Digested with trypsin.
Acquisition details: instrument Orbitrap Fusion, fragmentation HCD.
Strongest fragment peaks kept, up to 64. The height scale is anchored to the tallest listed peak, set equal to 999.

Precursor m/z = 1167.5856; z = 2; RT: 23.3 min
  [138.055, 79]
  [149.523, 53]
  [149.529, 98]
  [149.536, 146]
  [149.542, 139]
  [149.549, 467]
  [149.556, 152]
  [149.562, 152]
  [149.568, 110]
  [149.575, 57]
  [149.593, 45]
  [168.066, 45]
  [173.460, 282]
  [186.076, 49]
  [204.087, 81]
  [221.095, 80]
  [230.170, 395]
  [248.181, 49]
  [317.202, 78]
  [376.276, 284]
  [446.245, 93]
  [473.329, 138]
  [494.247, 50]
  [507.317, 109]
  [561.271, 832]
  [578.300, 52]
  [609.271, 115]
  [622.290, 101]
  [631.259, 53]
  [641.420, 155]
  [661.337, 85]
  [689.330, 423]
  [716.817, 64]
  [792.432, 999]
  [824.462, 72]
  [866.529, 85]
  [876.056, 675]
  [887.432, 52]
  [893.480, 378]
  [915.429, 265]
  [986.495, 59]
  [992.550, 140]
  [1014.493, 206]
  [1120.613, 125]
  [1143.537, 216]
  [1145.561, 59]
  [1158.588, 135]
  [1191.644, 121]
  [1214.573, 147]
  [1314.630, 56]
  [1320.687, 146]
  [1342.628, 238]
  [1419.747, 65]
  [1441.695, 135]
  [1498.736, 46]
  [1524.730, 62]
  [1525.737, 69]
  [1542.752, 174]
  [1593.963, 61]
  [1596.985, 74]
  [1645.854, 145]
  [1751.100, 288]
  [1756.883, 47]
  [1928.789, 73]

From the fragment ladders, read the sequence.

Precursor at m/z 1167.5856 and 2+, hence neutral mass 2333.157 Da.

y series, C-terminal residue first, counted from water plus a proton (19.018):
y1 376.276: +357.258 = K(+229.16)
y2 507.317: +131.041 = M
y 792.432: +285.115 = a gap (residues unknown)
y 893.480: +101.048 = T
y 992.550: +99.070 = V
y 1120.613: +128.063 = Q
y 1191.644: +71.031 = A
y 1320.687: +129.043 = E
y 1419.747: +99.060 = V
y 1645.854: +226.107 = possibly E + P
Last y ion to whole peptide (MH+): 688.31 = a gap (residues unknown)

Reading from the N-terminal end, the b series starts at a proton (1.007):
b1 317.202: +316.195 = S with the terminal +229.16
b2 446.245: +129.043 = E
b3 561.271: +115.026 = D
b4 689.330: +128.059 = Q
b6 915.429: +226.099 = possibly E + P
b7 1014.493: +99.064 = V
b8 1143.537: +129.044 = E
b9 1214.573: +71.036 = A
b10 1342.628: +128.055 = Q
b11 1441.695: +99.067 = V
b12 1542.752: +101.057 = T

So far the sequence reads (tmt)-SEDQ{226.099}VEAQVT{285.115}MK(tmt), with masses in place of the unread parts.

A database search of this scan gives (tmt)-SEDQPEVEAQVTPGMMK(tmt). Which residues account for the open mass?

226.099 = PE (calculated 226.095)
285.115 = PGM (calculated 285.115)
The whole peptide comes to 2333.165 Da, against 2333.157 measured.

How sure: almost certain
Fragment ions:
  230.170 cleaved tag
  317.202 b1
  376.276 y1
  446.245 b2
  507.317 y2
  561.271 b3
  661.337 a4
  689.330 b4
  792.432 y5
  887.432 a6
  893.480 y6
  915.429 b6
  986.495 a7
  992.550 y7
  1014.493 b7
  1120.613 y8
  1143.537 b8
  1158.588 parent-H2O 2+
  1191.644 y9
  1214.573 b9
  1314.630 a10
  1320.687 y10
  1342.628 b10
  1419.747 y11
  1441.695 b11
  1524.730 b12-H2O
  1525.737 b12-H2O M+1
  1542.752 b12
  1645.854 y13
  1756.883 y14-NH3